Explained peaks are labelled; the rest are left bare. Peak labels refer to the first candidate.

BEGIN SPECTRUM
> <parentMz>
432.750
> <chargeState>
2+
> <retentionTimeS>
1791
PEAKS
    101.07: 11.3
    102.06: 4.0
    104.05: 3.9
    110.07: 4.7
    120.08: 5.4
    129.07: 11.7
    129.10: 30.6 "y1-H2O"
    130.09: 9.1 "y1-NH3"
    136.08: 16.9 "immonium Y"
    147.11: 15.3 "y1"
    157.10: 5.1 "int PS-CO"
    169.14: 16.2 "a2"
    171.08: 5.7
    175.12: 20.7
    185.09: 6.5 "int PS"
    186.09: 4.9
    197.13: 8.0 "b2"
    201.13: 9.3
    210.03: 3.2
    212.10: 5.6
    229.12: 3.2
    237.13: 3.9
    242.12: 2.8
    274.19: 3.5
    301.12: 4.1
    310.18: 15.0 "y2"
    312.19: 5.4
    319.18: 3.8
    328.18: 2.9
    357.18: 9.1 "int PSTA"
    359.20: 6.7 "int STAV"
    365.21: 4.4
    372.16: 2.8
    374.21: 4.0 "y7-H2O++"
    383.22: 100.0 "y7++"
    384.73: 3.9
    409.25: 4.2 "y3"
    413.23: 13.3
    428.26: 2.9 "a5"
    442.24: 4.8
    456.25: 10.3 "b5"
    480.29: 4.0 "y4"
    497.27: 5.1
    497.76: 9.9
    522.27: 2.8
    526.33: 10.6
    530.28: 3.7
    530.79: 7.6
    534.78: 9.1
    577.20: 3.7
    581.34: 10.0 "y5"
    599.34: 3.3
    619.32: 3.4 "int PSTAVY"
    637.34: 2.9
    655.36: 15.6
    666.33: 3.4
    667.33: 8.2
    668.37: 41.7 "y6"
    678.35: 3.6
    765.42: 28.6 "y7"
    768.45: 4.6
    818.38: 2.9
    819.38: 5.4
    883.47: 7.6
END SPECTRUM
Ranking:
- VPSTAVYK - 0.99
PTMs: none; Elemental formula: C40H65N9O12; Theoretical neutral mass: 863.4753 Da; Intensity explained: 57%; Cleavages seen: 7 of 7; Measured neutral mass: 863.485 Da; Order not fixed by the main ion series: none

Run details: Digestion enzyme: trypsin. Data were collected with HCD fragmentation on Q Exactive HF-X.